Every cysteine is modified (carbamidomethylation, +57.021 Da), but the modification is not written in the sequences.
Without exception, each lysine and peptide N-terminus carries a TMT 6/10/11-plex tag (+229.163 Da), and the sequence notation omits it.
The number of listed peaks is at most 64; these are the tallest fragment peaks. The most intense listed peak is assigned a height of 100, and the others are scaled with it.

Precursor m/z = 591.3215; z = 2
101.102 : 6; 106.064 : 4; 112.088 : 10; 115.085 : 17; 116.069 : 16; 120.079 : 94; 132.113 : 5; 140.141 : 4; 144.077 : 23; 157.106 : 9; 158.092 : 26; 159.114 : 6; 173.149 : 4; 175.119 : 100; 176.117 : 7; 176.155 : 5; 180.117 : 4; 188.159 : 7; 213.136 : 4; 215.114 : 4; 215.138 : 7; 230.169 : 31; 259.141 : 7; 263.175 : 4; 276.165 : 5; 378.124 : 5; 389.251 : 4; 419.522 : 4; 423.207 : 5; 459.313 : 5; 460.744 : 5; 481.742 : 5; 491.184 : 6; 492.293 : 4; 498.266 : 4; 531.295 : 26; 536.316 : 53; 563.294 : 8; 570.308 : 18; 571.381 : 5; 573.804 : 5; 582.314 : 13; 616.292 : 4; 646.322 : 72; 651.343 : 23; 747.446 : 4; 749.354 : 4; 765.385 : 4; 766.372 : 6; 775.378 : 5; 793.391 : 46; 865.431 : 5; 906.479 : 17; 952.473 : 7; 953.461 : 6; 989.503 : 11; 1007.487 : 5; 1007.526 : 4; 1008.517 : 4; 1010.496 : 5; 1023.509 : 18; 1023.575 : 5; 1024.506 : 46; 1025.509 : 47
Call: SVDDFITR
Conf.: 99%
Modifications: only the fixed ones
Formula: C49[13C]4H85N12[15N]O17
Calculated mass: 1180.6291 Da
Precursor error: -0.5 ppm
Share of listed intensity explained: 62%
Bonds covered: 7 of 7
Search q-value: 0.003
Observed mass: 1180.628 Da
Termini: one end was not made by the enzyme
Order taken from the database: none
Peaks accounted for:
101.102 : 6 = unknown; 106.064 : 4 = unknown; 112.088 : 10 = imm R-NH3; 115.085 : 17 = unknown; 116.069 : 16 = unknown; 120.079 : 94 = imm F; 132.113 : 5 = unknown; 140.141 : 4 = unknown; 144.077 : 23 = unknown; 157.106 : 9 = y1-H2O; 158.092 : 26 = y1-NH3; 159.114 : 6 = unknown; 173.149 : 4 = unknown; 175.119 : 100 = y1; 176.117 : 7 = unknown; 176.155 : 5 = unknown; 180.117 : 4 = unknown; 188.159 : 7 = unknown; 213.136 : 4 = unknown; 215.114 : 4 = unknown; 215.138 : 7 = int(IT); 230.169 : 31 = tag ion; 259.141 : 7 = y2-NH3; 263.175 : 4 = unknown; 276.165 : 5 = y2; 378.124 : 5 = unknown; 389.251 : 4 = y3; 419.522 : 4 = unknown; 423.207 : 5 = unknown; 459.313 : 5 = unknown; 460.744 : 5 = unknown; 481.742 : 5 = unknown; 491.184 : 6 = unknown; 492.293 : 4 = unknown; 498.266 : 4 = unknown; 531.295 : 26 = b3; 536.316 : 53 = y4; 563.294 : 8 = unknown; 570.308 : 18 = unknown; 571.381 : 5 = unknown; 573.804 : 5 = unknown; 582.314 : 13 = p-H2O^2; 616.292 : 4 = unknown; 646.322 : 72 = b4; 651.343 : 23 = y5; 747.446 : 4 = unknown; 749.354 : 4 = y6-NH3; 765.385 : 4 = unknown; 766.372 : 6 = y6; 775.378 : 5 = b5-H2O; 793.391 : 46 = b5; 865.431 : 5 = y7; 906.479 : 17 = b6; 952.473 : 7 = unknown; 953.461 : 6 = unknown; 989.503 : 11 = b7-H2O; 1007.487 : 5 = unknown; 1007.526 : 4 = b7; 1008.517 : 4 = unknown; 1010.496 : 5 = unknown; 1023.509 : 18 = unknown; 1023.575 : 5 = unknown; 1024.506 : 46 = unknown; 1025.509 : 47 = unknown

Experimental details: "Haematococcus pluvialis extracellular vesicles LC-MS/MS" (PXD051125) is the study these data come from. Digest: trypsin.